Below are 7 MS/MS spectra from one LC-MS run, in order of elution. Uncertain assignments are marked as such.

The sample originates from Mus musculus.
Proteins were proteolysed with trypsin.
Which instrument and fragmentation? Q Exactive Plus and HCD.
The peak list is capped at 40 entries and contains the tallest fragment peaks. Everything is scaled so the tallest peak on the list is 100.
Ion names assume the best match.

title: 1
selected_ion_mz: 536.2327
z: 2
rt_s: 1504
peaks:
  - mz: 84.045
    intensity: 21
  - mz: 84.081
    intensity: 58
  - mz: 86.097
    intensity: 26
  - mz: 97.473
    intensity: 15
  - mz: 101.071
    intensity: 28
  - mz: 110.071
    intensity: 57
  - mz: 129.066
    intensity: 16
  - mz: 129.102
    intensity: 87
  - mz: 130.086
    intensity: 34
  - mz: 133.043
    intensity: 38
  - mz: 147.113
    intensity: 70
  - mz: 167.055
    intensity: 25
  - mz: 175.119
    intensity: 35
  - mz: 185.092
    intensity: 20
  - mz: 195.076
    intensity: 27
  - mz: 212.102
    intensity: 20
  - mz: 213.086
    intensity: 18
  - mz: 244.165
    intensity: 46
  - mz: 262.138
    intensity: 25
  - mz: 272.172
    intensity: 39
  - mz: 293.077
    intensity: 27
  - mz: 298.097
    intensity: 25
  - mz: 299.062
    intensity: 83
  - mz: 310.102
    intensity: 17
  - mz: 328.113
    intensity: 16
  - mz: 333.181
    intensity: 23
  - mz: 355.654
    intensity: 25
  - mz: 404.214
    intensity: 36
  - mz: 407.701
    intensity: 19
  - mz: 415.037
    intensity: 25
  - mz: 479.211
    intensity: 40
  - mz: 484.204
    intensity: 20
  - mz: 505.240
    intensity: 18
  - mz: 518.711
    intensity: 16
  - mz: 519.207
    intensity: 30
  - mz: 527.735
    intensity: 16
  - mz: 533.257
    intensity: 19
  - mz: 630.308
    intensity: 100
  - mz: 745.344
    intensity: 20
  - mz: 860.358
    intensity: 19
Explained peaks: 630.308 [y6], 129.102 [y1-H2O], 147.113 [y1], 84.081 [imm(K-NH3)], 479.211 [y9^2], 404.214 [y4], 130.086 [y1-NH3], 195.076 [b2-NH3], 262.138 [y2], 333.181 [y3], 84.045 [imm(E-H2O)], 212.102 [b2], 484.204 [internal PEAAD], 860.358 [y8], 533.257 [y5], 310.102 [b3-NH3], 328.113 [internal PDN[Deamidated]]
Peptide: NPDN[Deamidated]PEAADK - 95%
Cleavages seen: 8 of 9 | Neutral mass: 1070.451 Da | Residues the ladder does not order: D3-N4

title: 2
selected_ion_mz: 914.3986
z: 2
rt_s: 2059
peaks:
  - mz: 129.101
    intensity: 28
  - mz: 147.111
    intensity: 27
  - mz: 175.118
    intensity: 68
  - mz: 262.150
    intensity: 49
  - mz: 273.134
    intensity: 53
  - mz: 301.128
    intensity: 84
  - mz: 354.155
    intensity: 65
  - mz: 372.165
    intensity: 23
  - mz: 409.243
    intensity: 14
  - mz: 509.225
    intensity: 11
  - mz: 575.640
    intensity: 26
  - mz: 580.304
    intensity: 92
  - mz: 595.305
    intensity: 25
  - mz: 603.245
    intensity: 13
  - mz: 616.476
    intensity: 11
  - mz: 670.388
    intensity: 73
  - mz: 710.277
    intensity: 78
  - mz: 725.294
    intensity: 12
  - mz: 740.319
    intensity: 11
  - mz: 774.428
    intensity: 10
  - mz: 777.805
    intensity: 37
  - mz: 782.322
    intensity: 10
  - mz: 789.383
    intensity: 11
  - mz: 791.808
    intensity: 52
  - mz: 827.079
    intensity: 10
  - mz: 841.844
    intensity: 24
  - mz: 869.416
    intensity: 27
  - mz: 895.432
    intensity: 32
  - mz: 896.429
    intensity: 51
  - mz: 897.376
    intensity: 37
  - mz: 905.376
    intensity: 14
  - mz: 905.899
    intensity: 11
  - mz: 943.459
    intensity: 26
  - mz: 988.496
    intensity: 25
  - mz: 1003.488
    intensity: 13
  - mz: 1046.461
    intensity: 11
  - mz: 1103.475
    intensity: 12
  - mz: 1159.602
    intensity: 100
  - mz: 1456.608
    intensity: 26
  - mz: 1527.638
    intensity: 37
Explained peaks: no ion series assigned
Peptide: unidentified
Neutral mass: 1826.783 Da

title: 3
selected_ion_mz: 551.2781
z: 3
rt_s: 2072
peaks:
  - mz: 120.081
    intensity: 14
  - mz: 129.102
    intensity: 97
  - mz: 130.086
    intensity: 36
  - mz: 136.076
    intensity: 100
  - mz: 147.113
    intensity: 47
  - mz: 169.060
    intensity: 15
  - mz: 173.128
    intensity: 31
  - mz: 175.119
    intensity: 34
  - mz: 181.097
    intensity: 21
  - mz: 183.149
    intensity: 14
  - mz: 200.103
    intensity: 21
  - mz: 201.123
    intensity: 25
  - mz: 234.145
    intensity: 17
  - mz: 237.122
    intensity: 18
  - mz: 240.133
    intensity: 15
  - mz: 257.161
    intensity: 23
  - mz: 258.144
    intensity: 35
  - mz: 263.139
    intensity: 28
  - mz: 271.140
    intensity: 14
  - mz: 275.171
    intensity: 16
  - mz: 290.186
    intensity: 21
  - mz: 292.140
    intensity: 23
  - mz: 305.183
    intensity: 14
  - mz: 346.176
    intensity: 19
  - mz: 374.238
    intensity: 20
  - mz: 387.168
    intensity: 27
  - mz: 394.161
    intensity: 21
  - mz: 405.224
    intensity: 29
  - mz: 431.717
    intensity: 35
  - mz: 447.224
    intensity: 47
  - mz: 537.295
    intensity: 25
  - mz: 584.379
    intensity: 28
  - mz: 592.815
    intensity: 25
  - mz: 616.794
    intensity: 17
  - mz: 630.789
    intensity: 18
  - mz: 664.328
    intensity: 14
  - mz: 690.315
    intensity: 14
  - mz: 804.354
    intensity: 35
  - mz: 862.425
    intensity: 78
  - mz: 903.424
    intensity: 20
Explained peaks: 136.076 [imm(Y)], 129.102 [y1-H2O], 147.113 [y1], 130.086 [y1-NH3], 258.144 [y2-NH3], 584.379 [y5], 387.168 [b7^2], 537.295 [y9^2], 592.815 [y10-NH3^2], 257.161 [y2-H2O], 374.238 [y3], 630.789 [b11-H2O^2], 275.171 [y2], 169.060 [b2-H2O]
Peptide: EGTYQGHH[Carbamidomethyl]TPIVQK - 20%; or EGTYQGH[Carbamidomethyl]HTPIVQK - 20%; or something unlisted - 60%
The fragments leave the site open.
Neutral mass: 1650.812 Da

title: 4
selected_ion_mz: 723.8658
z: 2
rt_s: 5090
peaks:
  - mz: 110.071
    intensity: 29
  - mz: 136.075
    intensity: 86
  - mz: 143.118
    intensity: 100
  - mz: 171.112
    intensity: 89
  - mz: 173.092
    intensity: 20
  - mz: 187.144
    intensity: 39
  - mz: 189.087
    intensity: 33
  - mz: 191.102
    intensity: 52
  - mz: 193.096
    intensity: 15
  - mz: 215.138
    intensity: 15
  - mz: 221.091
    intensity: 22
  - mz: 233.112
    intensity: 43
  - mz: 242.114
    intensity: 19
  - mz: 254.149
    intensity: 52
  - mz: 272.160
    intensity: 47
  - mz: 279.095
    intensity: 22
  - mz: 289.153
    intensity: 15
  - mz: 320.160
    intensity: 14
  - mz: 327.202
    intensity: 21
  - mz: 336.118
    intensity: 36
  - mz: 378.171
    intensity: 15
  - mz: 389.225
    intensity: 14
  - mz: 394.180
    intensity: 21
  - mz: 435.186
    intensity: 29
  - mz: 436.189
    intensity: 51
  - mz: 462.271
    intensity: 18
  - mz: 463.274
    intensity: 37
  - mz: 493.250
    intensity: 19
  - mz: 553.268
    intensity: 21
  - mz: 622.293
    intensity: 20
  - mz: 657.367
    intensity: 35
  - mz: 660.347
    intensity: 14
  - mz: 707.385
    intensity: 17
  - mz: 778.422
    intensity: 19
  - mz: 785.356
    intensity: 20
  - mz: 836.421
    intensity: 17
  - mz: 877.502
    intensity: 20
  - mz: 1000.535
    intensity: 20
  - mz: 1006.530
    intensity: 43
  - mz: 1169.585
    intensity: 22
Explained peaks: 143.118 [a2], 171.112 [b2], 136.075 [imm(Y)], 191.102 [y2], 254.149 [b3-H2O], 272.160 [b3], 1006.530 [b10], 187.144 [internal IT-CO], 189.087 [internal ST], 110.071 [imm(H)], 1169.585 [b11], 394.180 [internal NAAH], 173.092 [y2-H2O], 778.422 [b8], 215.138 [internal IT]
Peptide: GITINAAHVEYSTA - 99%
Cleavages seen: 6 of 13 | Neutral mass: 1445.717 Da | Residues the ladder does not order: G1-I2, I4-H8, V9-E10, T13-A14

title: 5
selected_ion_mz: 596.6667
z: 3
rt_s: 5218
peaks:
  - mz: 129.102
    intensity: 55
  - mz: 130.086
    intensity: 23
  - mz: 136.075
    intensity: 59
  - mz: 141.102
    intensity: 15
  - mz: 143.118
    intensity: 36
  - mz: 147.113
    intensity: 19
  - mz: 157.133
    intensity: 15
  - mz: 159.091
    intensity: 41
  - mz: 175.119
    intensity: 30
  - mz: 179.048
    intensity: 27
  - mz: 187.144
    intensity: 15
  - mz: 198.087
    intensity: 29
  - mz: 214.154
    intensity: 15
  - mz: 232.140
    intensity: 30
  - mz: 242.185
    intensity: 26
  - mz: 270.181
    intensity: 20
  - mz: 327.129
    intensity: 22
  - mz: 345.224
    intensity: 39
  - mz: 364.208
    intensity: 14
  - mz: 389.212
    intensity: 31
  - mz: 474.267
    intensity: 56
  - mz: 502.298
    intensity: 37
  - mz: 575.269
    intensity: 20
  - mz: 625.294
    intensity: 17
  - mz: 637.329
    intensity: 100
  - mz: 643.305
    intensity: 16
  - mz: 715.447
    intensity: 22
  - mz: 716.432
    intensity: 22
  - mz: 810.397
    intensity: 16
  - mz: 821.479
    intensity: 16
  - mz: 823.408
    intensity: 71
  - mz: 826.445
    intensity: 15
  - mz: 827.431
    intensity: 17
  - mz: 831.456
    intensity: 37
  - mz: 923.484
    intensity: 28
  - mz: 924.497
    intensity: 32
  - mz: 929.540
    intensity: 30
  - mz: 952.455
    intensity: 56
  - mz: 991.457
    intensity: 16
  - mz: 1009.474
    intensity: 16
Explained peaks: 129.102 [y1-H2O], 831.456 [y7], 502.298 [y4], 389.212 [y3], 130.086 [y1-NH3], 327.129 [b3-NH3], 716.432 [y6], 147.113 [y1], 827.431 [b8-NH3], 643.305 [b6-NH3], 826.445 [b8-H2O]
Peptide: [Carbamidomethyl]-QTGKTSIAIDTIINQK - 25%; or QTGK[Carbamidomethyl]TSIAIDTIINQK - 10%; or something unlisted - 65%
The fragments leave the site open.
Neutral mass: 1786.978 Da

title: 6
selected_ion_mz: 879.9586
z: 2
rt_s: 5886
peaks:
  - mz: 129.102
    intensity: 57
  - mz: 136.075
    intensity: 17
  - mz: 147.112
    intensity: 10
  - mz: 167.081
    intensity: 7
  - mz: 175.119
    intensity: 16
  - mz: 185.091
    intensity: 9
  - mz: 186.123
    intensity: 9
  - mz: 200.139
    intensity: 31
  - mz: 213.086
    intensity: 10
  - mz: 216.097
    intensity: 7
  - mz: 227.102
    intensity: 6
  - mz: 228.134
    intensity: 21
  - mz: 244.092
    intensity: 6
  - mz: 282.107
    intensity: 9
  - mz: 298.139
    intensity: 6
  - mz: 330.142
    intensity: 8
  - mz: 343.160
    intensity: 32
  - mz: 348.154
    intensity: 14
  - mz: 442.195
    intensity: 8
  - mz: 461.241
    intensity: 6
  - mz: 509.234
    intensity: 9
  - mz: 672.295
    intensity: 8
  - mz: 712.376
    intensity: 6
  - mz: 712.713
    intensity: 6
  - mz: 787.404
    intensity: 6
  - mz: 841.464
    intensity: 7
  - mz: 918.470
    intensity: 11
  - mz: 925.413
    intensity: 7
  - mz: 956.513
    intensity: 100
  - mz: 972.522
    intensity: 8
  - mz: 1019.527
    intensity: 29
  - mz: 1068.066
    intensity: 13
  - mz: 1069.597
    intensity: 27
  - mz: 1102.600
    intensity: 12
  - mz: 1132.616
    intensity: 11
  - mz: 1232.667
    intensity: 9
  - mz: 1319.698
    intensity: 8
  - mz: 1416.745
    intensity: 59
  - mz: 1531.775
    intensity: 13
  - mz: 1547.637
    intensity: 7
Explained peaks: 956.513 [y8], 1416.745 [y12], 129.102 [a1], 343.160 [b3], 200.139 [a2], 1069.597 [y9], 228.134 [b2], 136.075 [imm(Y)], 175.119 [y1], 348.154 [internal PSY], 1531.775 [y13], 213.086 [internal DP], 1232.667 [y10], 509.234 [b5-H2O], 185.091 [internal PS], 1319.698 [y11], 672.295 [b6-H2O], 330.142 [internal PSY-H2O], 167.081 [internal PS-H2O], 216.097 [internal QD-CO], 244.092 [internal QD], 461.241 [internal PSYL]
Peptide: [Carbamidomethyl]-VADPSYLPTQQDVLR - 70%; or something unlisted - 30%
Neutral mass: 1757.903 Da

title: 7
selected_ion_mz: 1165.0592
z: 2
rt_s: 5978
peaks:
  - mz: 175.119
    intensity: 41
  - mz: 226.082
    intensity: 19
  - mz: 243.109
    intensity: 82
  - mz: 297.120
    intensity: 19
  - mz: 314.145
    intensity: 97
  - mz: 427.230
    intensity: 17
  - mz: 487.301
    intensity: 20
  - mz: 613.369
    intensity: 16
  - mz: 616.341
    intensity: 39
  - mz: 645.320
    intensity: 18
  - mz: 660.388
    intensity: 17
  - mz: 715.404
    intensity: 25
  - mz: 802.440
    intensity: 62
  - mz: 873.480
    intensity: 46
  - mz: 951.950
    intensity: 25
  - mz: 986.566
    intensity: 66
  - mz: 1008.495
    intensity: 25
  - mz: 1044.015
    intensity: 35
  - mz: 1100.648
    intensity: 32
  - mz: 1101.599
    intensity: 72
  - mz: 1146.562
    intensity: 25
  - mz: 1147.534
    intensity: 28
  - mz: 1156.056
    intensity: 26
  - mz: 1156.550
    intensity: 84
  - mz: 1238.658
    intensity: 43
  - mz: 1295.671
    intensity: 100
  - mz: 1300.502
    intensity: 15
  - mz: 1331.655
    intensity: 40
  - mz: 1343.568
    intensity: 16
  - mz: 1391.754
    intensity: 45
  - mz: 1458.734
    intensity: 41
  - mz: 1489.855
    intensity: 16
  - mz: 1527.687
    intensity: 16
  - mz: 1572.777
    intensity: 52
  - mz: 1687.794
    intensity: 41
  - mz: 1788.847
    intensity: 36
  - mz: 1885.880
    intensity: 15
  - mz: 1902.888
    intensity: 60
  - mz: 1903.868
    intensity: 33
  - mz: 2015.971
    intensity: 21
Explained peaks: 1295.671 [y12], 314.145 [b3], 1156.550 [prec-NH3^2], 243.109 [b2], 1101.599 [y10], 986.566 [y9], 802.440 [y7], 1902.888 [y17], 1572.777 [y14], 873.480 [y8], 1238.658 [y11], 1687.794 [y15], 175.119 [y1], 1458.734 [y13], 616.341 [y5], 1788.847 [y16], 1044.015 [y19^2], 1156.056 [prec-H2O^2], 715.404 [y6], 1008.495 [y18^2], 951.950 [y17^2], 2015.971 [y18], 487.301 [y4], 226.082 [b2-NH3], 297.120 [b3-NH3], 427.230 [b4], 1343.568 [b12], 1527.687 [b14], 1885.880 [y17-NH3]
Peptide: NQALNTDNYGHDLASVQ[Deamidated]ALQR - 90%; or NQALNTDNYGHDLASVQALQ[Deamidated]R - 5%
The fragments leave the site open.
Cleavages seen: 17 of 20 | Neutral mass: 2328.104 Da | Residues the ladder does not order: N1-Q2, A18-Q20